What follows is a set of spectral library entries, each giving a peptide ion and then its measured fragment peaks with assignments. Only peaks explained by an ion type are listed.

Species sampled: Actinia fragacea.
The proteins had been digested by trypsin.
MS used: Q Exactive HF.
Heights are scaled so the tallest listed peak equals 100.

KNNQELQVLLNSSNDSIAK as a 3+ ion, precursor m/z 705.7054
101.071	29	imm(Q)
129.102	38	y1-H2O
147.112	17	y1
218.149	16	y2
242.149	18	internal LQ
418.264	13	y4
428.217	30	b7++
477.751	16	b8++
614.286	32	b5
727.366	17	b6
734.363	26	y7
821.394	35	y8
855.426	82	b7
918.411	34	y9-NH3
935.437	100	y9
954.497	69	b8
1048.521	57	y10
1067.577	34	b9
1161.601	15	y11
Confidence in the match: firm, 99%

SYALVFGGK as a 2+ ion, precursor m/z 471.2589
120.081	15	imm(F)
129.102	16	y1-H2O
130.086	7	y1-NH3
136.075	26	imm(Y)
147.112	11	y1
157.133	6	internal AL-CO
185.128	8	internal AL
185.165	19	internal LV-CO
204.134	8	y2
213.159	10	internal LV
223.107	100	a2
251.102	29	b2
261.155	19	y3
284.197	7	internal ALV
322.139	9	b3
408.223	34	y4
507.291	18	y5
620.375	13	y6
691.411	37	y7
Confidence in the match: firm, 99%

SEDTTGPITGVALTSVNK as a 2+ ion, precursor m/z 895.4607
129.102	23	y1-H2O
147.113	19	y1
155.081	14	internal GP
189.086	19	a2
217.081	50	b2
261.155	47	y2
332.108	36	b3
415.146	14	b4-H2O
433.155	21	b4
447.255	24	y4
516.190	33	b5-H2O
548.301	41	y5
573.214	16	b6-H2O
600.348	15	y12++
661.386	18	y6
732.419	36	y7
888.510	84	y9
989.560	74	y10
1199.698	96	y12
1256.721	100	y13
1357.756	33	y14
Confidence in the match: firm, 99%